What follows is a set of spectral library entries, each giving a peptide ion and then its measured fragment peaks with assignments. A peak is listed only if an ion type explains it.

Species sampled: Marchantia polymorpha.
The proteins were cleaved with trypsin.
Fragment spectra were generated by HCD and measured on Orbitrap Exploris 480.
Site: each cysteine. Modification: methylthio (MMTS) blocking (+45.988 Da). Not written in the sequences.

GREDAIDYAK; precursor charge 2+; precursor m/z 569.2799
129.10/999 y1-H2O;
130.09/311 y1-NH3;
136.08/434 Y immonium;
147.11/510 y1;
197.10/58 b2-NH3;
200.14/43 y2-H2O;
201.12/21 y2-NH3;
218.15/238 y2;
379.18/27 b7++;
381.21/159 y3;
458.20/112 b4;
496.24/38 y4;
512.21/19 b5-NH3;
529.24/121 b5;
560.28/23 p-H2O++;
614.32/33 a6;
642.32/83 b6;
680.36/27 y6;
757.35/987 b7;
920.41/268 b8;
924.43/22 y8;
963.45/157 a9;
991.45/167 b9
Confidence: confident, 99%

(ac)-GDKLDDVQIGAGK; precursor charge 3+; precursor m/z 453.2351
129.07/89 internal GA;
129.10/587 y1-H2O;
130.09/104 y1-NH3;
147.11/197 y1;
171.11/62 internal IG;
186.09/22 internal GAG;
186.12/185 y2-H2O;
187.11/96 y2-NH3;
204.13/549 y2;
214.15/50 internal QI-CO;
223.14/24 y5++;
242.15/32 internal QI;
244.13/58 internal DK;
275.17/192 y3;
299.17/35 internal QIG;
325.15/78 b3-H2O;
332.19/868 y4;
343.16/96 b3;
344.14/27 internal LDD;
357.21/24 internal DKL;
428.25/30 y5-NH3;
438.23/154 b4-H2O;
445.28/520 y5;
456.24/170 b4;
458.19/27 internal DDVQ;
472.24/81 internal DKLD;
553.26/29 b5-H2O;
556.31/472 y6-NH3;
571.27/368 b5;
573.33/132 y6;
668.29/89 b6-H2O;
686.30/999 b6;
757.37/51 a7;
767.35/35 b7-H2O;
785.37/95 b7;
895.41/22 b8-H2O;
913.42/38 b8
Confidence: confident, 99%

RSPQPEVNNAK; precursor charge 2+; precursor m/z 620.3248
129.10/637 y1-H2O;
130.09/296 y1-NH3;
147.11/529 y1;
200.14/122 y2-H2O;
218.15/442 y2;
229.09/151 internal NN;
244.14/185 b2;
315.17/169 y3-NH3;
332.19/277 y3;
348.18/155 b6++;
429.21/139 y4-NH3;
441.26/165 a4;
446.24/229 y4;
469.25/999 b4;
511.75/193 b9++;
545.30/135 y5;
611.81/539 p-NH3++;
695.35/893 b6;
766.42/192 a7;
771.40/315 y7;
794.41/641 b7;
908.45/740 b8;
994.50/122 a9;
1022.50/385 b9;
1065.54/354 a10;
1083.54/126 y10;
1093.54/343 b10
Confidence: confident, 99%